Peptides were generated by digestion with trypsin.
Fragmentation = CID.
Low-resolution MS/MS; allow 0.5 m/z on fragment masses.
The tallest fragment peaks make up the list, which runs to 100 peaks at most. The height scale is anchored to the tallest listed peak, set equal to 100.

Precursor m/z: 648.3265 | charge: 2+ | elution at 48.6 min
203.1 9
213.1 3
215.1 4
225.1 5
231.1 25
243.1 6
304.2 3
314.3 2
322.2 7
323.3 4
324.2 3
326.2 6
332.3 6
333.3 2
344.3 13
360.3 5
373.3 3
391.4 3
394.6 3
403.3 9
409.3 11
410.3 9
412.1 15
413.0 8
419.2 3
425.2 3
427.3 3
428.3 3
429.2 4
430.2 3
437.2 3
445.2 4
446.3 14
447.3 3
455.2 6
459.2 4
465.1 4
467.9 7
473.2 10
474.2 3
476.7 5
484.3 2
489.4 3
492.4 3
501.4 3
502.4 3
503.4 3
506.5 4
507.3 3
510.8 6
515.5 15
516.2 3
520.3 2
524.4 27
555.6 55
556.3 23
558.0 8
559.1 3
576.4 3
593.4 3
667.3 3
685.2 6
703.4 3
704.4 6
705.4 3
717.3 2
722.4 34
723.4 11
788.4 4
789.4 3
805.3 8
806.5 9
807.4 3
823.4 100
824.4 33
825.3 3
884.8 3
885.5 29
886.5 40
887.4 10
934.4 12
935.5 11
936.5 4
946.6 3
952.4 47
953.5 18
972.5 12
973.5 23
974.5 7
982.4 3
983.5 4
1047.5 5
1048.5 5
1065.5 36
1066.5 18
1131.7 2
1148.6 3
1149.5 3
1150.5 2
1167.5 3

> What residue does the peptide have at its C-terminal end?
K (lysine).

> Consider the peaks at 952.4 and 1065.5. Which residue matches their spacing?
The distance between the peaks is 113.1, which fits the residue mass of leucine or isoleucine (L/I), 113.1.

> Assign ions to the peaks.
y2 332.3, y3 446.3, y4 593.4, y5 722.4, y6 823.4, y6++ 412.1, y7 952.4, y8 1065.5, b2 231.1, b3 344.3, b4 473.2, b6 703.4, b9 1149.5, y3-H2O 428.3, y3-NH3 429.2, y5-H2O 704.4, y6-NH3 806.5, y6-H2O++ 403.3, y7-H2O 934.4, y8-H2O 1047.5, y8-H2O++ 524.4, b2-H2O 213.1, b3-H2O 326.2, b4-H2O 455.2, b5-H2O 556.3, a2 203.1, a4 445.2, y3 iso1 447.3, b4 iso1 474.2, y5 iso1 723.4, y6-NH3 iso1 807.4, y6 iso1 824.4, y7 iso1 953.5, y8 iso1 1066.5, b9 iso1 1150.5

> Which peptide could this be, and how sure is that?
1) TELETEFNK[+57.0215]K (90%)

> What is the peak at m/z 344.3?
Ion b3 is the peak at m/z 344.3: the first 3 residues (TEL), charge 1+.

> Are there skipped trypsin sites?
No missed cleavages.

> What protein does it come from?
Outer membrane protein (B9G79_11365, A0A1Z3N9G2, Bdellovibrio bacteriovorus), residues 43 to 52.